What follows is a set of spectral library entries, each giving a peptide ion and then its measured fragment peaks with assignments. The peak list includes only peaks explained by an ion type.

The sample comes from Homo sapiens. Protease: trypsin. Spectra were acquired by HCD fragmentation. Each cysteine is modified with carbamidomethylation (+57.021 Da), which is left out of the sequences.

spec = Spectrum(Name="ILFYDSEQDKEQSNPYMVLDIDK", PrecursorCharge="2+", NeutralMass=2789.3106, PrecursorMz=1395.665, masses=[603.336, 490.252, 1093.565, 702.402, 375.224, 227.176, 374.245, 120.081, 147.113, 262.140, 833.444, 1294.630, 1679.844, 1368.640, 1387.161, 1207.602, 996.483, 102.056, 199.180, 719.342, 850.402, 1209.058], heights=[100, 89, 86, 76, 61, 49, 43, 42, 32, 24, 21, 20, 20, 19, 17, 14, 14, 12, 11, 11, 11, 9], annotation=["y5", "y4", "y9", "y6", "y3", "b2", "b3", "immonium F", "y1", "y2", "y7", "y11", "y14", "b11", "precursor-NH3 2+", "y10", "b8", "immonium E", "a2", "internal PYMVLD", "b7-H2O", "y20 2+"])
Assignment confidence: 0.99

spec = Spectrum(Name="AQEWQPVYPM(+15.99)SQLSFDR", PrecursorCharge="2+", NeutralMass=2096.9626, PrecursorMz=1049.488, masses=[1455.694, 1391.697, 1096.509, 329.145, 200.103, 1032.513, 1259.572, 643.282, 298.118, 515.225, 1195.576, 426.178, 444.189, 728.350, 487.230, 315.145, 524.247, 1002.470, 183.076, 1583.753, 175.119, 159.092, 1566.729, 852.421, 626.258, 312.119, 783.375, 258.108, 839.407, 360.191, 497.216, 197.128, 637.328, 1519.748, 625.274, 1769.826, 316.129, 615.287, 311.135], heights=[100, 57, 55, 52, 29, 26, 25, 20, 19, 18, 11, 11, 10, 10, 9, 9, 8, 7, 7, 7, 6, 6, 6, 6, 5, 5, 4, 4, 4, 4, 4, 4, 4, 4, 4, 4, 3, 3, 3], annotation=["y12", "y12-CH4SO", "y9", "b3", "b2", "y9-CH4SO", "y10", "b5", "internal EW-H2O", "b4", "y10-CH4SO", "internal QEW-H2O", "internal QEW", "y12 2+", "a4", "internal WQ", "y4", "b8", "b2-NH3", "y13", "y1", "immonium W", "y13-NH3", "y7", "b5-NH3", "b3-NH3", "y13-H2O 2+", "internal QE", "b7", "internal PVY", "b4-H2O", "internal PV", "y5", "y13-CH4SO", "b5-H2O", "y14", "internal EW", "a5", "b3-H2O"])
Assignment confidence: 0.99

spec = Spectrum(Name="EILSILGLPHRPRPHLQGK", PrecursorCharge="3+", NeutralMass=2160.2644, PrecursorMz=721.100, masses=[903.540, 960.081, 803.480, 215.140, 746.938, 860.023, 243.135, 715.096, 425.242, 661.885, 640.388, 794.970, 951.569, 338.209, 225.125, 895.026, 738.430, 443.252, 356.221, 538.326, 201.125, 718.426, 653.369, 173.129, 951.079, 204.136, 932.550, 602.692, 296.198, 679.393, 851.511, 979.579, 183.115, 1016.621, 314.211, 332.196, 1305.732, 556.339, 1008.098, 971.071, 915.553, 235.122, 129.104], heights=[100, 88, 76, 64, 57, 33, 32, 20, 16, 14, 12, 9, 8, 7, 7, 6, 5, 5, 5, 5, 5, 5, 5, 5, 4, 4, 4, 4, 3, 3, 3, 2, 2, 2, 2, 2, 2, 2, 2, 2, 2, 1, 1], annotation=["y16 2+", "y17 2+", "y14 2+", "a2", "y13 2+", "y15 2+", "b2", "precursor-H2O 3+", "b4-H2O", "y11 2+", "y17 3+", "y14-NH3 2+", "y17-NH3 2+", "b3-H2O", "b2-H2O", "y16-NH3 2+", "y13-NH3 2+", "b4", "b3", "b5-H2O", "internal LS", "y12 2+", "y11-NH3 2+", "internal LS-CO", "y17-H2O 2+", "y2", "y8", "y16 3+", "internal ILS-H2O", "y6", "y15-NH3 2+", "b17 2+", "internal LS-H2O", "y18 2+", "internal ILS", "y3", "y11-NH3", "b5", "b18 2+", "b17-NH3 2+", "b16 2+", "internal PH", "y1-H2O"])
Assignment confidence: 0.99

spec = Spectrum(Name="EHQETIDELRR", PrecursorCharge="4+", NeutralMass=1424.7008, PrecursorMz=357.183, masses=[344.691, 401.233, 249.098, 287.177, 222.656, 102.055, 175.120, 110.072, 377.157, 267.110, 451.759, 395.169, 506.201, 427.276, 671.350, 112.088, 336.178, 524.213, 217.082, 607.249, 266.126, 245.077, 101.072, 507.275, 166.115], heights=[100, 64, 48, 47, 39, 31, 29, 24, 19, 15, 14, 13, 12, 11, 11, 11, 9, 5, 5, 5, 4, 4, 3, 3, 3], annotation=["y5 2+", "y6 2+", "b2-H2O", "y4 2+", "y3 2+", "a1", "y1", "immonium H", "b3-H2O", "b2", "y7 2+", "b3", "b4-H2O", "y3-NH3", "y5-NH3", "immonium R-NH3", "y5-NH3 2+", "b4", "internal DE-CO", "b5-H2O", "internal HQ", "internal DE", "immonium Q", "y8-H2O 2+", "y2 2+"])
Assignment confidence: 0.99